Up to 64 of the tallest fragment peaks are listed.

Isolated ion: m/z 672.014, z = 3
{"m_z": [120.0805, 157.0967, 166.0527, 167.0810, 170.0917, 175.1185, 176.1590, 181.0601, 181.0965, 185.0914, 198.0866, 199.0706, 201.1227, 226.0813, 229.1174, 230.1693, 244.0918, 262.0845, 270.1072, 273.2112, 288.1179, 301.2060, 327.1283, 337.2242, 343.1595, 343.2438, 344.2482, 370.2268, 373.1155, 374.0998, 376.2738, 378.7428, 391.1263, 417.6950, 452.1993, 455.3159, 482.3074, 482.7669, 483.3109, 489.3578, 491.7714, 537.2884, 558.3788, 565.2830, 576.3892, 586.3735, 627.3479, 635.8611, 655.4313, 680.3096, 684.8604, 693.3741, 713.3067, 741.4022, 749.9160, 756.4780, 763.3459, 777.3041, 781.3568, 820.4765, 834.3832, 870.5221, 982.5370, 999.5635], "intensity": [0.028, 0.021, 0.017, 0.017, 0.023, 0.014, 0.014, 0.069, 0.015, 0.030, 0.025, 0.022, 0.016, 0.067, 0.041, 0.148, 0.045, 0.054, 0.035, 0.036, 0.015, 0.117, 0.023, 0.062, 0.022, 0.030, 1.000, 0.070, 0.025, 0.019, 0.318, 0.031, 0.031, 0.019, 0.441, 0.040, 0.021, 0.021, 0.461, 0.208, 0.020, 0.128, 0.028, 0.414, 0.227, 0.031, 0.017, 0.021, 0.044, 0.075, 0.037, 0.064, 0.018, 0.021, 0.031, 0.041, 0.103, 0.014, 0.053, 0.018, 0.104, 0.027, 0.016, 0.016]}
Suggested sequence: [+229.1629]-AC[+47.9847]LDTAVENM[+15.9949]PSLK[+229.1629], fairly confident
Modified residues: a TMT 6/10/11-plex tag on the N-terminus, trioxidation on C2, oxidation on M10 and a TMT 6/10/11-plex tag on K14
Matched intensity: 57%
Protein match: Fatty acid synthase (FASN, P49327)
Location: 1226-1239
Taxon: Homo sapiens
Order taken from the database: A6-N9
Marked peaks:
| m/z | ion |
|---|---|
| 157.0967 | internal PS-CO |
| 167.0810 | internal PS-H2O |
| 185.0914 | internal PS |
| 201.1227 | internal SL |
| 226.0813 | internal EN-H2O |
| 229.1174 | internal LD |
| 230.1693 | intact tag |
| 244.0918 | internal EN |
| 262.0845 | internal NM[+15.9949] |
| 270.1072 | internal DTA-H2O |
| 273.2112 | a1 |
| 288.1179 | internal DTA |
| 301.2060 | b1 |
| 337.2242 | y4++ |
| 343.1595 | internal VEN |
| 373.1155 | internal ENM[+15.9949]-H2O |
| 376.2738 | y1 |
| 391.1263 | internal ENM[+15.9949] |
| 452.1993 | b2 |
| 489.3578 | y2 |
| 537.2884 | a3 |
| 558.3788 | y3-H2O |
| 565.2830 | b3 |
| 576.3892 | y3 |
| 655.4313 | y4-H2O |
| 680.3096 | b4 |
| 756.4780 | y5-CH4SO |
| 763.3459 | b5-H2O |
| 781.3568 | b5 |
| 820.4765 | y5 |
| 834.3832 | b6-H2O |
| 870.5221 | y6-CH4SO |
| 999.5635 | y7-CH4SO |

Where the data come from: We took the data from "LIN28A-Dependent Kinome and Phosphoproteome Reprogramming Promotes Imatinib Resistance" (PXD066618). The sample derives from Homo sapiens. The study compares the proteome and phosphoproteome of the K562 chronic myeloid leukemia cell line with an imatinib-resistant derivative (ImR), cultured with or without imatinib, to find mediators of tyrosine kinase inhibitor resistance. Further TMT plexes compare ImR cells with LIN28A shRNA knockdown against scrambled control, and K562 cells overexpressing LIN28A against empty vector. Each run is a high-pH fraction of one multiplexed TMT-11plex pool, so conditions are mixed within each run. Sample details: material: cells; medium: IMDM with GlutaMAX and 10% fetal bovine serum; extract: pSer/pThr phosphopeptides (Ti4+-IMAC). Cleavage enzyme: trypsin. Acquired on Q Exactive Plus with HCD.